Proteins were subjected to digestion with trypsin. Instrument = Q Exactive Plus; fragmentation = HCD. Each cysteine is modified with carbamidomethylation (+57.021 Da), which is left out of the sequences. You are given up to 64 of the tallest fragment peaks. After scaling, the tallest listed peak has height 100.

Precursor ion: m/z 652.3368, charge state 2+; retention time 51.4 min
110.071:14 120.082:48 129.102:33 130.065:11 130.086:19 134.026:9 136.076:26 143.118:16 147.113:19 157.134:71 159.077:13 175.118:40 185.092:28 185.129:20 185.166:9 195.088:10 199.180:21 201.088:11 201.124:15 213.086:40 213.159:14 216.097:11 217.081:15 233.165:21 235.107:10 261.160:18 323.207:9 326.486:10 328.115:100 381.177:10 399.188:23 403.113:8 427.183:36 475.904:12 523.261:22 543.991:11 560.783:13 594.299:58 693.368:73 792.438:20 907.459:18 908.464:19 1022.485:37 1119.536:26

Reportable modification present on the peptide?
The answer is no.

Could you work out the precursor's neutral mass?
First m/z − 1.00728, then × 2: 1302.659 Da.

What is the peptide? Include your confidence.
ALPDDVVANAYR - 99%

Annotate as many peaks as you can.
136.076 imm Y; 157.134 a2; 175.118 y1; 185.129 b2; 328.115 PDD internal; 427.183 PDDV internal; 523.261 y4; 594.299 y5; 693.368 y6; 792.438 y7; 907.459 y8; 908.464 y8 isotope; 1022.485 y9; 1119.536 y10